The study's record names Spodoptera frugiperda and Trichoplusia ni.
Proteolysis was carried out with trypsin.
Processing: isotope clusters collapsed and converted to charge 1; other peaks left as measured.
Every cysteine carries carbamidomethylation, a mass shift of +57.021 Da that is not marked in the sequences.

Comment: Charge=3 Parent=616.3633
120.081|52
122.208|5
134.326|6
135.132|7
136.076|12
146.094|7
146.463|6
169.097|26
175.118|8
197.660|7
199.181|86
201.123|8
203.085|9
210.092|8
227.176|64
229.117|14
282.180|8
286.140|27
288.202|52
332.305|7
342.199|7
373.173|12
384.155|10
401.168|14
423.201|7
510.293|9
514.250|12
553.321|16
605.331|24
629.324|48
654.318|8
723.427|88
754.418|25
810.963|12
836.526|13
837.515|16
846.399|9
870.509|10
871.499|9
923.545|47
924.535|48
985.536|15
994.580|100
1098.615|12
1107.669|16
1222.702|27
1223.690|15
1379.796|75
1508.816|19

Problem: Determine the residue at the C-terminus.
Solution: Arginine, R.

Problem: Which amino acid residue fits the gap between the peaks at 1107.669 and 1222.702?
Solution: For a gap of 115.033, the match is aspartate (D), with residue mass 115.027.

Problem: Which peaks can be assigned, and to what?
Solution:
175.118	y1
288.202	y2
553.321	y4
723.427	y6
836.526	y7
923.545	y8
994.580	y9
1107.669	y10
1222.702	y11
754.418	y14++
810.963	y15++
227.176	b2
924.535	b9
199.181	a2
201.123	int. SI
229.117	int. ID
286.140	int. IDG
401.168	int. DGLD

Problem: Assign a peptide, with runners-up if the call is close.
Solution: ILIDGLDIASIGLHQLR [0.99]

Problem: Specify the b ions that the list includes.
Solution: b2 and b9.